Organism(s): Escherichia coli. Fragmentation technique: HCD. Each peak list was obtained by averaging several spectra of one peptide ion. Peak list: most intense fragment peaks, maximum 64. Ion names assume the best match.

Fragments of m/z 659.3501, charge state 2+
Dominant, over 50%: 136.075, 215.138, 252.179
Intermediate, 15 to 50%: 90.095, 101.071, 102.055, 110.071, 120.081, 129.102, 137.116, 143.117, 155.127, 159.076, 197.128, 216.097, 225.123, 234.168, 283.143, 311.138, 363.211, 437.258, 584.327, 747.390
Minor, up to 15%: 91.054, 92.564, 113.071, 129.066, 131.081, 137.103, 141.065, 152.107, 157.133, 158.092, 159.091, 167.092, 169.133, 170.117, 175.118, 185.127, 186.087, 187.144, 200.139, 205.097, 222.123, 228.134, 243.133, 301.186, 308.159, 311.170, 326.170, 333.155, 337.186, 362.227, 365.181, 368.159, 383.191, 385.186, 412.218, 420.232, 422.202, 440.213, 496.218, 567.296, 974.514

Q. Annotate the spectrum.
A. 155.127 [y1 +K(+8)]; 252.179 [y2 +P]; 437.258 [y4 +GQ]; 584.327 [y5 +F]; 747.390 [y6 +Y]; 974.514 [y9 +GGI]; 243.133 [b2 +EL]; 137.116 [y1-H2O]; 234.168 [y2-H2O]; 362.227 [y3-H2O]; 363.211 [y3-NH3]; 420.232 [y4-NH3]; 567.296 [y5-NH3]; 225.123 [b2-H2O]; 326.170 [b3-H2O]; 383.191 [b4-H2O]; 440.213 [b5-H2O]; 102.055 [a1]; 215.138 [a2]; 131.081 [int TG-CO]; 141.065 [int TG-H2O]; 158.092 [int GQ-CO]; 159.076 [int TG]; 186.087 [int GQ]; 205.097 [int FG]; 216.097 [int TGG]; 228.134 [int GGI]; 283.143 [int GQP]; 311.138 [int YF]; 333.155 [int FGQ]; 368.159 [int YFG]; 496.218 [int YFGQ]; 101.071 [immonium Q]; 120.081 [immonium F]; 136.075 [immonium Y]

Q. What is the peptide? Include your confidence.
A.
1. ELTGGIYFGQPK(+8) - near certain

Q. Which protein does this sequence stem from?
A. 3-isopropylmalate dehydrogenase (leuB, P30125), residues 139 to 150.

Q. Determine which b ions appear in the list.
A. b2.

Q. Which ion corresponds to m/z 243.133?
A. m/z: 243.133 | Ion: b2 | Description: the first 2 residues (EL), charge 1+

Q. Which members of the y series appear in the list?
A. y1, y2, y4, y5, y6 and y9.